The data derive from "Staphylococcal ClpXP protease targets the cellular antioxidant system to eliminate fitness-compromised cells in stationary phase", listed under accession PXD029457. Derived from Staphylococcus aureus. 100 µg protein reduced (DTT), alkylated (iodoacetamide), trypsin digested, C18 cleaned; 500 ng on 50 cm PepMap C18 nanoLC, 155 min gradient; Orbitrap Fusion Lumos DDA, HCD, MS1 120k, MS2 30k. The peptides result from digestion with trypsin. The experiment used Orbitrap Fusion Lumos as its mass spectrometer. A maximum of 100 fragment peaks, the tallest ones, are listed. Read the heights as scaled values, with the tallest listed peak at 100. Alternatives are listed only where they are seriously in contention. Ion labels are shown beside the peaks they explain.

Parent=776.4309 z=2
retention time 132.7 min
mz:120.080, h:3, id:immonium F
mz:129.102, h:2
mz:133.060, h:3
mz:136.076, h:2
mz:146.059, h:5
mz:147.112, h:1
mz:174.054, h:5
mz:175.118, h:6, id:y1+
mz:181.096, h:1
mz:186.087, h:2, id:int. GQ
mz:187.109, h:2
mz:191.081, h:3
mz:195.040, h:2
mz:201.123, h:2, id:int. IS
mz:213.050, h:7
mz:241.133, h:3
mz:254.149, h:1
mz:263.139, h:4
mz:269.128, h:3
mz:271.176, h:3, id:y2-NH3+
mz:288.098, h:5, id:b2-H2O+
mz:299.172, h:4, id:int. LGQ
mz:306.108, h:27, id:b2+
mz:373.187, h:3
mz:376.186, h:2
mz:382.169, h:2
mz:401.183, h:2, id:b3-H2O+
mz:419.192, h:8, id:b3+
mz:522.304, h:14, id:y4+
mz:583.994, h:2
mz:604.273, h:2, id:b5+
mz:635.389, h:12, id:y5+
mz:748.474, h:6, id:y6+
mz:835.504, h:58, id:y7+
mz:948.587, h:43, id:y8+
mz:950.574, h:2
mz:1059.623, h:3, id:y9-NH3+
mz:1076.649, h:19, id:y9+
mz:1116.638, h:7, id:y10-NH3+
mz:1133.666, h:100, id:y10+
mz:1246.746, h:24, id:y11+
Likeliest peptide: DW(kyn)LGQISLISFLR, probability 0.90
Modifications: oxidation to kynurenine on W2
Share of listed intensity explained: 86%
Bonds covered: 9 of 12
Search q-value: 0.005
From protein: Tyrosine--tRNA ligase (tyrS, Q99TD5)